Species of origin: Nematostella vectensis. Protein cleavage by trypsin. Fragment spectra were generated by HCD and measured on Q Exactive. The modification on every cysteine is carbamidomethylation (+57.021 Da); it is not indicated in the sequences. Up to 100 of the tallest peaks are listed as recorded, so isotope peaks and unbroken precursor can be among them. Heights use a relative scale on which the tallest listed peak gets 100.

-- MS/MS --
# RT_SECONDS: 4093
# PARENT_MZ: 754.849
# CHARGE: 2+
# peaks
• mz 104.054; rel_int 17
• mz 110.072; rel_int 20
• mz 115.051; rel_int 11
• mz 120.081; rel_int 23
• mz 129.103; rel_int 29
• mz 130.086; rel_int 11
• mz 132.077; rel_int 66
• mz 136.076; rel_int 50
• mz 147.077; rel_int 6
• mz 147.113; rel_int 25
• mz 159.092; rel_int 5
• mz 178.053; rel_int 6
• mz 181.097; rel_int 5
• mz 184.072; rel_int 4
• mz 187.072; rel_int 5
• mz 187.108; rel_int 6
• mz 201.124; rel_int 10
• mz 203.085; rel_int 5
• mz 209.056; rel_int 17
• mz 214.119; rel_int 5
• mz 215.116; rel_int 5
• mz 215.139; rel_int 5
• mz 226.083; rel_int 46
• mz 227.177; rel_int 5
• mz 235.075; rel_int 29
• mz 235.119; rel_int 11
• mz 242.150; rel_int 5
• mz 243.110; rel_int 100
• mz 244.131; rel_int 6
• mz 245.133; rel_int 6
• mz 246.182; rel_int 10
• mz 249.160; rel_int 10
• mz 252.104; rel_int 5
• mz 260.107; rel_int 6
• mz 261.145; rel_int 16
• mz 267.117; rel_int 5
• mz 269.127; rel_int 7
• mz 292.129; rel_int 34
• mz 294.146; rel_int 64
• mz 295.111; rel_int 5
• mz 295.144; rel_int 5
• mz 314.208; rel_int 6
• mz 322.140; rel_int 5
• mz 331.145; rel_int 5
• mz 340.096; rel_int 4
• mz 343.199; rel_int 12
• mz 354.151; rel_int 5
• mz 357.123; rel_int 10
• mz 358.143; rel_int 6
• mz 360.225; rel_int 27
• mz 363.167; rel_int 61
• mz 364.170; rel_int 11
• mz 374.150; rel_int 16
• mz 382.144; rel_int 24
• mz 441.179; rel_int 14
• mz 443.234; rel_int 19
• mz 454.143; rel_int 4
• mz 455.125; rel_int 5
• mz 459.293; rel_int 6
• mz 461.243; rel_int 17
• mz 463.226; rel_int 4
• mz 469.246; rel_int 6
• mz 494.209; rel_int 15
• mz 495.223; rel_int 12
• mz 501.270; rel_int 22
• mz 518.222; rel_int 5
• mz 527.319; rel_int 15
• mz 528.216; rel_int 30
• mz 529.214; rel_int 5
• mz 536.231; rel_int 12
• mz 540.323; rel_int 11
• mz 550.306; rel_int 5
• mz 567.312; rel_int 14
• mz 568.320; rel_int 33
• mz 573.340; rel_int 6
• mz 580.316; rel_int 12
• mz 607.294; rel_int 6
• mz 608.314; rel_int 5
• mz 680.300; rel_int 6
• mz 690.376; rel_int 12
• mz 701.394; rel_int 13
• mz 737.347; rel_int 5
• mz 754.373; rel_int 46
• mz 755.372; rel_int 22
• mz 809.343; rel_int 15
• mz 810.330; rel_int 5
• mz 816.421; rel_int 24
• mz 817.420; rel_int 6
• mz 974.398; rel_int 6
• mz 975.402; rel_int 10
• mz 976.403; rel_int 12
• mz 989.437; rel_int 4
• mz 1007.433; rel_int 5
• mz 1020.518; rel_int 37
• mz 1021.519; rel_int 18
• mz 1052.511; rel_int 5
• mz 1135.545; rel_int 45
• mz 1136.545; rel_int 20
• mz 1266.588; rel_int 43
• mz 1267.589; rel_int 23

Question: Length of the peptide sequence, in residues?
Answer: 13 residues.

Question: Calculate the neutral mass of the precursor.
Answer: 1507.683 Da, calculated as (m/z − 1.00728) × 2.

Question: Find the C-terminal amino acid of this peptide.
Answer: Lysine, written K.

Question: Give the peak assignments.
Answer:
- 147.113: y1
- 246.182: y2
- 360.225: y3
- 459.293: y4
- 573.340: y5
- 701.394: y6
- 816.421: y7
- 1020.518: y9
- 1135.545: y10
- 1266.588: y11
- 243.110: b2
- 374.150: b3
- 129.103: y1-H2O
- 130.086: y1-NH3
- 343.199: y3-NH3
- 226.083: b2-NH3
- 357.123: b3-NH3
- 215.116: a2
- 104.054: imm(M)
- 120.081: imm(F)
- 817.420: y7 13C
- 1021.519: y9 13C
- 1136.545: y10 13C
- 1267.589: y11 13C

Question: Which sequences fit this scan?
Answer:
- NQMDGFDQNVNVK: 0.99

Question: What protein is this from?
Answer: 26S proteasome regulatory subunit 6B (NEMVEDRAFT_v1g236753, A7RYL2), residues 293 to 305; the same sequence is also encoded elsewhere (other genes: 1).